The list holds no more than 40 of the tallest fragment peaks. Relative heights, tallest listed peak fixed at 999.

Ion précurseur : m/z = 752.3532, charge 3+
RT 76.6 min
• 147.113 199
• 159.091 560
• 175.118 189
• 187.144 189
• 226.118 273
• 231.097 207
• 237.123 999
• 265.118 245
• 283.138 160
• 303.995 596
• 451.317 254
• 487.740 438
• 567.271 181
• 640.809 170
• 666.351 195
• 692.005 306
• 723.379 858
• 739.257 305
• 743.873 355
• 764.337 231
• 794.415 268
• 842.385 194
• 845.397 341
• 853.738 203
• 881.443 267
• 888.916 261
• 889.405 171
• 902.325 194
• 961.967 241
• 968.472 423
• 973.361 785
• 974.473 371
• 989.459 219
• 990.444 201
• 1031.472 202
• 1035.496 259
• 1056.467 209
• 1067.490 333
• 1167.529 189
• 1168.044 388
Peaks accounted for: {"147.113": "y1 +K", "567.271": "y4 +QYE", "1056.467": "y8", "989.459": "b8", "990.444": "b16(2+)", "159.091": "immonium W"}
Call: FADTRPWDPLNDM[+15.9949]IQYEK, probable, 90%
Elemental formula: C101H147N25O32S; Calculated monoisotopic mass: 2254.0365 Da; Precursor error: +0.6 ppm; Matched intensity: 12%; Cleavages seen: 5 of 17; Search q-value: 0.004; Species: Bos taurus

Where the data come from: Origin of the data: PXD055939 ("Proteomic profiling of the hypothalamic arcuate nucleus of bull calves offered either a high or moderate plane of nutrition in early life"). Organism of origin: Bos taurus. Sample conditions: material: hypothalamic arcuate nucleus. Protease for the digest: trypsin. Acquisition: HCD on Q Exactive HF.